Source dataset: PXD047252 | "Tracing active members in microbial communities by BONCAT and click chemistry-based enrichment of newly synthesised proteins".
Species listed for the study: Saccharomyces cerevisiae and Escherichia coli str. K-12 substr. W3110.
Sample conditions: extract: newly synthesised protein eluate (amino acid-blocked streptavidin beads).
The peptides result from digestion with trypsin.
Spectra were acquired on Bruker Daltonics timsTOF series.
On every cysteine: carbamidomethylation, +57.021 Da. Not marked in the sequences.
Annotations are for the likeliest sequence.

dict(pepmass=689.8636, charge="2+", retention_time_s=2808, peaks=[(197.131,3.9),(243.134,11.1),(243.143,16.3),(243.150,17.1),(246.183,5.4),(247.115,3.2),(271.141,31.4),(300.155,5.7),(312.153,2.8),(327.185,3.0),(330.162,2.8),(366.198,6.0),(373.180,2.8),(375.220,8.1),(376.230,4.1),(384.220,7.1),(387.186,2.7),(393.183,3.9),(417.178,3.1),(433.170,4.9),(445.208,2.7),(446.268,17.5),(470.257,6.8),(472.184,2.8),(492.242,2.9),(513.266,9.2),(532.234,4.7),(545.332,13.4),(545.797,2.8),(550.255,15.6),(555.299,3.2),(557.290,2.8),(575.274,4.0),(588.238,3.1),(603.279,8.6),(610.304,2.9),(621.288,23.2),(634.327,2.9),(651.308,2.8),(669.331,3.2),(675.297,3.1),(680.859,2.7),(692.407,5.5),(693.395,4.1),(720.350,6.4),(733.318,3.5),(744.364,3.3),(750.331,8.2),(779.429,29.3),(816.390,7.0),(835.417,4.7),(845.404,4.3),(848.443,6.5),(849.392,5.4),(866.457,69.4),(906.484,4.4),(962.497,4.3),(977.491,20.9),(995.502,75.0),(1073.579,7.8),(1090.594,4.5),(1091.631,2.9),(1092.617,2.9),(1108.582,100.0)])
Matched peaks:
ion	m/z
int(LE)	243.134
a3	243.143
y2	246.183
b3	271.141
int(VAE)	300.155
y3	375.220
b4	384.220
y4	446.268
b5	513.266
y5	545.332
y10-H2O^2	545.797
b7-H2O	669.331
precursor-H2O^2	680.859
y6	692.407
y7	779.429
b8-H2O	816.390
y8-H2O	848.443
y8	866.457
y9-H2O	977.491
y9	995.502
y10-H2O	1090.594
y10	1108.582
Candidate: (carb)-AGVLESSFVAEVK, 0.85
Calculated monoisotopic mass: 1377.7140 Da; Intensity explained: 68%; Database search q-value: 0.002; Source protein: Ketol-acid reductoisomerase (NADP(+)) (ilvC, P58256); Protein positions: 203-215; Observed mass: 1377.713 Da